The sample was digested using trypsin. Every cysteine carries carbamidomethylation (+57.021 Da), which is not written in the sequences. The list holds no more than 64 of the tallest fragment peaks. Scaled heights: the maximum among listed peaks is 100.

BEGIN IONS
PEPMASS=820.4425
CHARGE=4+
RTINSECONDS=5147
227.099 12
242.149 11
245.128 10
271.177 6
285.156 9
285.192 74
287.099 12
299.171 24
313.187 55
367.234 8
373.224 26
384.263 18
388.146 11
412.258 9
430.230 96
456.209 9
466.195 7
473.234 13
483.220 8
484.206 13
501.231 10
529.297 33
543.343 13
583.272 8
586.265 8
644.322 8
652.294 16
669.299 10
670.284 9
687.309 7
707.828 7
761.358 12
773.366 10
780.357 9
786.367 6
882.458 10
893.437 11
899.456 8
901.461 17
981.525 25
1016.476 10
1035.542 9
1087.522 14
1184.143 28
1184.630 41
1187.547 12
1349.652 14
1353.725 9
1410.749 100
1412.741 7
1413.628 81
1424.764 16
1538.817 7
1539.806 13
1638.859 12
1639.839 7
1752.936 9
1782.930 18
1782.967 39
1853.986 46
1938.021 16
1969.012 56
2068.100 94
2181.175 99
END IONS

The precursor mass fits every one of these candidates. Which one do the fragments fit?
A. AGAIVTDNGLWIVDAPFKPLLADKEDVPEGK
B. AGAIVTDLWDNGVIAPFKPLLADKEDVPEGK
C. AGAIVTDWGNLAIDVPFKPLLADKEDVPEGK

Best fit: A
Compare the matched b and y ions: 17 for A, 13 for B and 13 for C.

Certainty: very strong, 99%
Peaks accounted for: {"int. GAI": 242.149, "int. PF": 245.128, "int. NGL": 285.156, "a4": 285.192, "int. DNG": 287.099, "b4": 313.187, "int. PFK": 373.224, "a5": 384.263, "int. TDNG": 388.146, "b5": 412.258, "y4": 430.230, "y5": 529.297, "y6": 644.322, "y7": 773.366, "y8": 901.461, "y9": 1016.476, "y10": 1087.522, "y21 2+": 1184.143, "y13": 1410.749, "y14": 1538.817, "y16": 1782.967, "y17": 1853.986, "y18": 1969.012, "y19": 2068.100, "y20": 2181.175}